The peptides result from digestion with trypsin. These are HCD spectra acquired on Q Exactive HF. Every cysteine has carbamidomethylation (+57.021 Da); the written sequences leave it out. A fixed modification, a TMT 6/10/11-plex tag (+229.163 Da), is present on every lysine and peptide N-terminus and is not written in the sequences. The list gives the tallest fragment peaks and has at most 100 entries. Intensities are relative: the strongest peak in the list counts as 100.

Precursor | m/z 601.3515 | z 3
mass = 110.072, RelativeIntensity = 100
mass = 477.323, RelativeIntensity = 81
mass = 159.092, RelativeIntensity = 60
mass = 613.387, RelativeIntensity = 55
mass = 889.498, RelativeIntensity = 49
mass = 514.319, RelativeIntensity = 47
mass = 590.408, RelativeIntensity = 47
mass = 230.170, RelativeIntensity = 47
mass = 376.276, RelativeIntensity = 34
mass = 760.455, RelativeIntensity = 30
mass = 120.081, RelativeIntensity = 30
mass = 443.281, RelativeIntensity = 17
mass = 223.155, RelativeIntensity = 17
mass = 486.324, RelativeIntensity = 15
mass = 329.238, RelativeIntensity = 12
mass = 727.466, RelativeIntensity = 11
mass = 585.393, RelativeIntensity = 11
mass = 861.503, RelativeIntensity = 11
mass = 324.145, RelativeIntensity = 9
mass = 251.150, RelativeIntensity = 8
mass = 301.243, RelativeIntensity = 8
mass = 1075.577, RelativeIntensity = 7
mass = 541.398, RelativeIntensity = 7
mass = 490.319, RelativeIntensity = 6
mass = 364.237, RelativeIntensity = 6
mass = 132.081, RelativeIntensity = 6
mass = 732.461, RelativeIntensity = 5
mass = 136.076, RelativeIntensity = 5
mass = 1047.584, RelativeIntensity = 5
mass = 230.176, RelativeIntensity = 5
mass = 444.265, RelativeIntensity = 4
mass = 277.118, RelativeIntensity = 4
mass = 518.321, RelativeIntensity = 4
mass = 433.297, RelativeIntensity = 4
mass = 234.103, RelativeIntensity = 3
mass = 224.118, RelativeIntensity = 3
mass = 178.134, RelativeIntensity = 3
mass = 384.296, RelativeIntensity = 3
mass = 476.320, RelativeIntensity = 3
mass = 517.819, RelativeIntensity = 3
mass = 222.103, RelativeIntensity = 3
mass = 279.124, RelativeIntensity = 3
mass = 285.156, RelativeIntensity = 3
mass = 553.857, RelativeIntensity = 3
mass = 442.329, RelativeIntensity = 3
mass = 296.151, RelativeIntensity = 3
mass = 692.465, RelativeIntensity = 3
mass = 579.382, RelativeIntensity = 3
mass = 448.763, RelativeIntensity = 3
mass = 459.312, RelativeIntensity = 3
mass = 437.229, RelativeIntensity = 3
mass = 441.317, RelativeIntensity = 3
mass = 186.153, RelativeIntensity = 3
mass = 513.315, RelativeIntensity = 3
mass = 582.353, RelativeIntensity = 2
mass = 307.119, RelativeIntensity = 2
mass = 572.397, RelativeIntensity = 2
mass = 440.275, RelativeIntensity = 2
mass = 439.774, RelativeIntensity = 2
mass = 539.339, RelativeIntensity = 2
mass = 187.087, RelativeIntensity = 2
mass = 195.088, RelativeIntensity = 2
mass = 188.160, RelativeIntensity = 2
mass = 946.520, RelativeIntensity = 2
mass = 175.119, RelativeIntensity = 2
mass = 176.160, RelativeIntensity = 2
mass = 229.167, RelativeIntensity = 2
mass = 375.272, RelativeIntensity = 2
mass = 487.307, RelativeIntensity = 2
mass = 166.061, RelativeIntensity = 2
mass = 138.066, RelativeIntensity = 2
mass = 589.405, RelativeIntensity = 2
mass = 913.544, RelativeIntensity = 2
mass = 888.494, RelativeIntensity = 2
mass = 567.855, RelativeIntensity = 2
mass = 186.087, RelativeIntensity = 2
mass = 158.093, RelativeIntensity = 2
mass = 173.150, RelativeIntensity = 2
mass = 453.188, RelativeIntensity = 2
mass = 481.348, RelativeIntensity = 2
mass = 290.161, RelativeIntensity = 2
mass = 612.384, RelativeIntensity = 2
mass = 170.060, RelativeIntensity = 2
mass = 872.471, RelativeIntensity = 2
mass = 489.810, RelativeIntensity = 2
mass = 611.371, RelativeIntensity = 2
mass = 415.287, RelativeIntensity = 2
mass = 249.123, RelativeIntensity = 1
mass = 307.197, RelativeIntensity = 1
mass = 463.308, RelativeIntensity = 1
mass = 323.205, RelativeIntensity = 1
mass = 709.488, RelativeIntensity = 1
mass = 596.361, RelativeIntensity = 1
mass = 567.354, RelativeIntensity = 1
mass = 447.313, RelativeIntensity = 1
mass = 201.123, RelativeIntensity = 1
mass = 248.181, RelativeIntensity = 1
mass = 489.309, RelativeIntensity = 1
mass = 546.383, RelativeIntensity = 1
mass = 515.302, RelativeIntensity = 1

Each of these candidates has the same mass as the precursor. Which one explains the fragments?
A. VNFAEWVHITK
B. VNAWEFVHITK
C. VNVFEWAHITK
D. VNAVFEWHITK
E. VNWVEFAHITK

Option D. b and y ion matches: 8 for A, 10 for B, 8 for C, 13 for D and 8 for E.

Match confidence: firm
Marked peaks:
  110.072 immonium H
  477.323 y2
  159.092 immonium W
  613.387 b4
  889.498 b6
  514.319 b3
  590.408 y3
  230.170 intact tag
  376.276 y1
  760.455 b5
  120.081 immonium F
  443.281 b2
  223.155 int HI-CO
  486.324 a3
  329.238 b1
  727.466 y4
  585.393 a4
  861.503 a6
  324.145 int WH
  251.150 int HI
  301.243 a1
  1075.577 b7
  364.237 y4^2
  732.461 a5
  1047.584 a7
  277.118 int FE
  285.156 int NAV
  296.151 int WH-CO
  448.763 y5-NH3^2
  459.312 y2-H2O
  437.229 int WHI
  572.397 y3-H2O
  913.544 y5
  186.087 int NA
  158.093 int NA-CO
  453.188 int EWH
  872.471 b6-NH3
  415.287 a2
  249.123 int FE-CO
  596.361 b4-NH3